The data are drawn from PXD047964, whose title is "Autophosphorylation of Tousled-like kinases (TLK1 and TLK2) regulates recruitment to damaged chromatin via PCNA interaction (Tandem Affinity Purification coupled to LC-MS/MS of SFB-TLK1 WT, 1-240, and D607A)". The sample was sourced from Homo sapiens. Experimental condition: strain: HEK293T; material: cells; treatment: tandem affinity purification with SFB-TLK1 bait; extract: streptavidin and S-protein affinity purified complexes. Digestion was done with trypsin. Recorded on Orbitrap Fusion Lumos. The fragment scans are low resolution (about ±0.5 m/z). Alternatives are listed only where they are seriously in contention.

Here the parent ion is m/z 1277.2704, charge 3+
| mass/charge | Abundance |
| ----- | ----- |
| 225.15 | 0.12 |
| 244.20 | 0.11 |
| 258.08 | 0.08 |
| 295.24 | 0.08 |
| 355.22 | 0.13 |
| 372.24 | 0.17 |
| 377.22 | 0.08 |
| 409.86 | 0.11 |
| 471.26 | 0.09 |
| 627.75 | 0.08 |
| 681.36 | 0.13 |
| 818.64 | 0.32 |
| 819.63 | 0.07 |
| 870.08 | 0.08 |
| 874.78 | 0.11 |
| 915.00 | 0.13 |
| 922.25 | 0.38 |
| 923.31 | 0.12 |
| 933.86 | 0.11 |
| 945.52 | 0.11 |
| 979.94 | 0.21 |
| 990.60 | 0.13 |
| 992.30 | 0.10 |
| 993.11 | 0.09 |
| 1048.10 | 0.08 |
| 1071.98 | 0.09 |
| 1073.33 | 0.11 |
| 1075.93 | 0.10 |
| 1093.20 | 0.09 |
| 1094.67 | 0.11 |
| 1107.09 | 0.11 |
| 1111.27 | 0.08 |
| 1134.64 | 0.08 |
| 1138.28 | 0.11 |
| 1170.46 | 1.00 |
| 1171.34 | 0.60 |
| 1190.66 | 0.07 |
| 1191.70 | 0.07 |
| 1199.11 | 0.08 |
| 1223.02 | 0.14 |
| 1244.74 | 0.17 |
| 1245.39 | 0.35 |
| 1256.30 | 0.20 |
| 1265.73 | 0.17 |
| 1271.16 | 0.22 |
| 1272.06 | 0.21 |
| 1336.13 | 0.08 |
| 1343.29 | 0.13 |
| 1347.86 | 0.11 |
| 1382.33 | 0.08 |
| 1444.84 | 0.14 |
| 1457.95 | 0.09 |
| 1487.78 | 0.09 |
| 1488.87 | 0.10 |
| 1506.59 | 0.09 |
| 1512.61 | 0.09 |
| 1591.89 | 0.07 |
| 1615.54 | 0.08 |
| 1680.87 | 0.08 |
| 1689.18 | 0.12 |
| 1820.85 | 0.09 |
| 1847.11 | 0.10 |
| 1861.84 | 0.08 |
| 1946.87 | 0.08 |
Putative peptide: S(+79.97)PQNSHSHSTPSSSVRPNSPSPTALAFGDHPIVQPK with an M+1 precursor [0.50]; alternatively SPQNSHSHSTPSSSVRPNSPS(+79.97)PTALAFGDHPIVQPK with an M+1 precursor [0.05]; alternatively SPQNSHSHST(+79.97)PSSSVRPNSPSPTALAFGDHPIVQPK with an M+1 precursor [0.05]; alternatively SPQNSHSHSTPSSSVRPNS(+79.97)PSPTALAFGDHPIVQPK with an M+1 precursor [0.05]
Too few site-determining ions to place the modification firmly.
Precursor neutral mass: 3828.789 Da (M+1 peak)
Labelled peaks (top candidate):
y2: 244.20
y3: 372.24
y4: 471.26
y6: 681.36
y7: 818.64
y9: 990.60
y18: 1861.84
b25³⁺: 874.78
y3-NH3: 355.22
y11-H2O: 1190.66
y23-H2O²⁺: 1199.11
b3-H3PO4: 295.24
b21-H2O²⁺: 1111.27
b23-H3PO4²⁺: 1170.46
b24-H2O²⁺: 1245.39
b7²⁺ or y7²⁺: 409.86
y29²⁺ or b29²⁺: 1506.59
p-H3PO4³⁺: 1244.74
p-H2O³⁺: 1271.16
y7 M+1: 819.63